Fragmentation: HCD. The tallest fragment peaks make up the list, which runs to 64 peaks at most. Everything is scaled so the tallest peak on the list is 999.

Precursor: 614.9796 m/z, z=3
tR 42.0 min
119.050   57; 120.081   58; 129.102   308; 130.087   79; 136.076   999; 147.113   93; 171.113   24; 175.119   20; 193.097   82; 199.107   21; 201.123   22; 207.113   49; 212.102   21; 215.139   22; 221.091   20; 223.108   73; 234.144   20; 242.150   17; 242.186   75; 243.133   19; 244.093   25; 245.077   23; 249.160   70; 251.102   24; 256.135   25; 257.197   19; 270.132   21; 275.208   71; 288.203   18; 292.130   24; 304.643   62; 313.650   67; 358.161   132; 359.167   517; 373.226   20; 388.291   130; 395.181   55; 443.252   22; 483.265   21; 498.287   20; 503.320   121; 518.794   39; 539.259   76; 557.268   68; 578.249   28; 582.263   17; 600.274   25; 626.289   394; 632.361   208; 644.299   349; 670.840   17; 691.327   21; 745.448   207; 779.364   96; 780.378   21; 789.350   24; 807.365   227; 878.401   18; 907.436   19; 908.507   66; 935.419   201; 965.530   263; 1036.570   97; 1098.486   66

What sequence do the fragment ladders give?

Precursor m/z 614.9796, charge 3+, neutral mass 1841.917 Da.

y series, read from the C-terminus, beginning at water plus a proton (19.018):
y1 147.113: +128.095 = K
y2 275.208: +128.095 = K
y3 388.291: +113.083 = L/I
y4 503.320: +115.029 = D
y5 632.361: +129.041 = E
y6 745.448: +113.087 = L/I
y7 908.507: +163.059 = Y
y8 965.530: +57.023 = G
y9 1036.570: +71.040 = A
Interval from the last y ion to the full peptide (MH+): 806.35 = a gap (residues unknown)

Beginning at a proton (1.007), read the b ions from the N-terminus:
b? 359.167: +358.160 = a gap (residues unknown)
b? 557.268: +198.101 = a gap that may be P + T (this step gives no order)
b? 644.299: +87.031 = S
b? 807.365: +163.066 = Y
b? 878.401: +71.036 = A
b? 935.419: +57.018 = G
b? 1098.486: +163.067 = Y

These steps get as far as <358.160><198.101>SYAGYLEDLKK, leaving the gaps open. L is written for L/I.

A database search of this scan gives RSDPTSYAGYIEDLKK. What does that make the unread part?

- RSD: calculated 358.160, observed 358.160
- PT: calculated 198.100, observed 198.101
Whole peptide: calculated 1841.916 Da, measured 1841.917.

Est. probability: 0.99
Matched peaks: 129.102 y1-18, 130.087 y1-17, 136.076 Y immonium, 147.113 y1, 171.113 internal-PT-28, 193.097 internal-GY-28, 199.107 internal-PT, 215.139 internal-IE-28, 221.091 internal-GY, 223.108 internal-SY-28, 242.186 internal-LK, 243.133 internal-IE, 245.077 internal-ED, 251.102 internal-SY, 257.197 y2-18, 270.132 b5-18^2+, 275.208 y2, 292.130 internal-YAG, 313.650 b6-18^2+, 358.161 internal-IED, 359.167 b3, 373.226 y6^2+, 388.291 y3, 395.181 b7-18^2+, 483.265 y8^2+, 503.320 y4, 518.794 y9^2+, 539.259 b5-18, 557.268 b5, 626.289 b6-18, 632.361 y5, 644.299 b6, 745.448 y6, 779.364 a7, 789.350 b7-18, 807.365 b7, 878.401 b8, 908.507 y7, 935.419 b9, 965.530 y8, 1036.570 y9, 1098.486 b10